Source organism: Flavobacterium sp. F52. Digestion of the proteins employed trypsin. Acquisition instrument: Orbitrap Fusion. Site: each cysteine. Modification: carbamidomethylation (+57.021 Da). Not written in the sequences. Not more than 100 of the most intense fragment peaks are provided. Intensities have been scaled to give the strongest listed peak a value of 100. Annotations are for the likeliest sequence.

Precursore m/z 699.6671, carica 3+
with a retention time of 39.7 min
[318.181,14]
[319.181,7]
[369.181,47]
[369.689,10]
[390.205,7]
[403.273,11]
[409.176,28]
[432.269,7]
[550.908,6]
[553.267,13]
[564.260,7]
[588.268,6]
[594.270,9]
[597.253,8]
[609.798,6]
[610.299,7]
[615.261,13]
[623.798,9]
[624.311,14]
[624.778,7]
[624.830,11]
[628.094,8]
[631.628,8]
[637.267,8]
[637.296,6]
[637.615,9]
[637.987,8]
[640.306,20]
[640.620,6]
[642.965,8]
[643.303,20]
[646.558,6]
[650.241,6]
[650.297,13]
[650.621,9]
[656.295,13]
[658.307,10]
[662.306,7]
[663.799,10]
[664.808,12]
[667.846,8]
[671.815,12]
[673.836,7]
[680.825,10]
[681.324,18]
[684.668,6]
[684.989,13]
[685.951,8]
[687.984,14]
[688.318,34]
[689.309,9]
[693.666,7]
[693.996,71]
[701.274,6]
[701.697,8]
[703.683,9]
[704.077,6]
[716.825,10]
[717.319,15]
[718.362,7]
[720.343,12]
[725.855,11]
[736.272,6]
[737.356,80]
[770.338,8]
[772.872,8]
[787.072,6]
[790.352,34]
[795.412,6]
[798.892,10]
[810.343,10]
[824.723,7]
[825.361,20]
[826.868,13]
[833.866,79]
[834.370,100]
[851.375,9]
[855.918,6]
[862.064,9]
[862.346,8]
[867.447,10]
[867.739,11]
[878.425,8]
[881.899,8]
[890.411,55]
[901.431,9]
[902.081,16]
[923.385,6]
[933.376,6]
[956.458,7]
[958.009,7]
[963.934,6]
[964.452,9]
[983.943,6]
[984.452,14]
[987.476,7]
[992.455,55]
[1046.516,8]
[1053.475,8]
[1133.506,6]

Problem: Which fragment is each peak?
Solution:
y3 +QSR	390.205
y4 +Y	553.267
y5 +S	640.306
y6 +P	737.356
y6^2	369.181
y11^2	688.318
y12^2 +G	716.825
y13^2 +F	790.352
y14^2 +S	833.866
y15^2 +L	890.411
y16^2 +F	963.934
y16^3	642.965
y17^2 +G	992.455
b3 +LGF	318.181
b11^2	623.798
b12^2 +N	680.825
b14^2 +PS	772.872
y6-NH3	720.343
y7-NH3	834.370
y14-NH3^2	825.361
y15-NH3^2	881.899
y17-NH3^2	983.943
b12-H2O^2	671.815
parent-H2O^3	693.666
parent-NH3^3	693.996
y17-NH3^2 isotope	984.452

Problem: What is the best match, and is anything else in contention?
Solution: LGFLSFGHWSNNPSYQSR
Match confidence: 99%